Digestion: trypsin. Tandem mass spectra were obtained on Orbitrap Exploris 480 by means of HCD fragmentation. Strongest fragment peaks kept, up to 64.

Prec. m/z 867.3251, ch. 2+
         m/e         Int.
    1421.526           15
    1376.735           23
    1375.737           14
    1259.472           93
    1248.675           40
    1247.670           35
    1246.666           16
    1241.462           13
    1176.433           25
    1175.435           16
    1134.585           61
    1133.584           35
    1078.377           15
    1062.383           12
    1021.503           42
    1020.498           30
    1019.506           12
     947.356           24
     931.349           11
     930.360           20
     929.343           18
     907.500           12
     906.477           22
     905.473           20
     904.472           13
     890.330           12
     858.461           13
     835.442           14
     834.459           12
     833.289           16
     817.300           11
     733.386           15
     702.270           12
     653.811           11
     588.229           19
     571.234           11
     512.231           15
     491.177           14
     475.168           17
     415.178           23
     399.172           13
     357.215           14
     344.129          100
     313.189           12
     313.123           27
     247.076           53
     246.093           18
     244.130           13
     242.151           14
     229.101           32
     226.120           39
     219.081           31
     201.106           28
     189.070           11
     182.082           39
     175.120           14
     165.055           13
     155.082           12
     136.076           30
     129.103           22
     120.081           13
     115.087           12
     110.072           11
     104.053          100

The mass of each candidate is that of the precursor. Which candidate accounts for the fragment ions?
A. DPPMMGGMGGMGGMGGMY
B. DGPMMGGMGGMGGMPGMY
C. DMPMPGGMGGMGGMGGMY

Answer: C (DMPMPGGMGGMGGMGGMY). Matched b and y fragment ions: 7 for A, 3 for B and 11 for C.

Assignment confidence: very high, 99%
Assigned peaks: 182.082 -> y_1 | 313.123 -> y_2 | 1259.472 -> y_14 | 247.076 -> b_2 | 344.129 -> b_3 | 475.168 -> b_4 | 817.300 -> b_8 | 931.349 -> b_10 | 1062.383 -> b_11 | 1176.433 -> b_13 | 1421.526 -> b_16 | 219.081 -> a_2 | 246.093 -> internal-GGM | 104.053 -> M immonium | 136.076 -> Y immonium